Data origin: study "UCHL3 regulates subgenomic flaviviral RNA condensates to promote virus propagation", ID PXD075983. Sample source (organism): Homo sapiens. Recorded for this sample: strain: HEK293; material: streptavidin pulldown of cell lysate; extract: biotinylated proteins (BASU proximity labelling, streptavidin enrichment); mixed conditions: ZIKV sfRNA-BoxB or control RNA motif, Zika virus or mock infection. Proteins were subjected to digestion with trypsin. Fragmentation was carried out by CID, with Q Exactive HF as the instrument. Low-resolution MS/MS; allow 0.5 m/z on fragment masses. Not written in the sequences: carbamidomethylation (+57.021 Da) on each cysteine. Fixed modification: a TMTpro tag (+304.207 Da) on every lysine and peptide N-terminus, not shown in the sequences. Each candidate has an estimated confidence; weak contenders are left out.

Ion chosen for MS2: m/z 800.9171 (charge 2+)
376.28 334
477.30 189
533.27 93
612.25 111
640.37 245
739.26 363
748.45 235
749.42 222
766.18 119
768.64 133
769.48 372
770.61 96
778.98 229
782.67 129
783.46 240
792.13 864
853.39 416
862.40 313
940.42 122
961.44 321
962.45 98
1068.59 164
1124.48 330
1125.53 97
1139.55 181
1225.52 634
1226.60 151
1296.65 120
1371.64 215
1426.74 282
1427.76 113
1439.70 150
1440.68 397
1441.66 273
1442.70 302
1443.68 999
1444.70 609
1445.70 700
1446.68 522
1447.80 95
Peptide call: ATYVNSQATGER (99%)
Calculated mass: 1599.8177 Da
Intensity explained: 49%
Cleavages seen: 9 of 11
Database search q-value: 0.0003
From protein: Probable JmjC domain-containing histone demethylation protein 2C (JMJD1C, Q15652)
Protein positions: 660-671
Measured neutral mass: 1599.820 Da
Residues the ladder does not order: T9-E11
Ions assigned: b1 376.28, b2 477.30, y5 533.27, a3 612.25, b3 640.37, b4 739.26, y7 748.45, p-H2O 2+ 792.13, b5 853.39, y8 862.40, b6 940.42, y9 961.44, y9 13C 962.45, b7 1068.59, y10 1124.48, y10 13C 1125.53, b8 1139.55, y11 1225.52, y11 13C 1226.60, b11 1426.74, b11 13C 1427.76